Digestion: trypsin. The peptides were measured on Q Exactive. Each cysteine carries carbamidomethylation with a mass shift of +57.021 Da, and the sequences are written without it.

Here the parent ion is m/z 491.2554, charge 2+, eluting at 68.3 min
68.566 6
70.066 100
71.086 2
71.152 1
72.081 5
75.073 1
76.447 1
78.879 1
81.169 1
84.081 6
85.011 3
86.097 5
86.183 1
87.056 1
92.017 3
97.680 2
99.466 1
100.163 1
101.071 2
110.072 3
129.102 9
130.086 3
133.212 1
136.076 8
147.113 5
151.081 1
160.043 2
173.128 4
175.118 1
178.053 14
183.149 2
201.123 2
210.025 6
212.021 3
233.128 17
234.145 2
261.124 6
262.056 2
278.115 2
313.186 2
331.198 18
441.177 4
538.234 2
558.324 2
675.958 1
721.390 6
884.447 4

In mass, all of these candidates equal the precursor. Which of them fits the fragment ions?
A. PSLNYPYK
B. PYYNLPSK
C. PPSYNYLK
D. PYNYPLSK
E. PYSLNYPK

Chosen: B (PYYNLPSK). b and y ions that find a matching peak: 2 for A, 8 for B, 2 for C, 6 for D and 4 for E.

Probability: 0.99
Interpreted peaks:
ion	m/z
imm P	70.066
imm K-NH3	84.081
imm L/I	86.097
imm N	87.056
y1-H2O	129.102
y1-NH3	130.086
imm Y	136.076
y1	147.113
a2	233.128
y2	234.145
b2	261.124
internal YN	278.115
y3-H2O	313.186
y3	331.198
internal YYN	441.177
b4	538.234
y5	558.324
y6	721.390
y7	884.447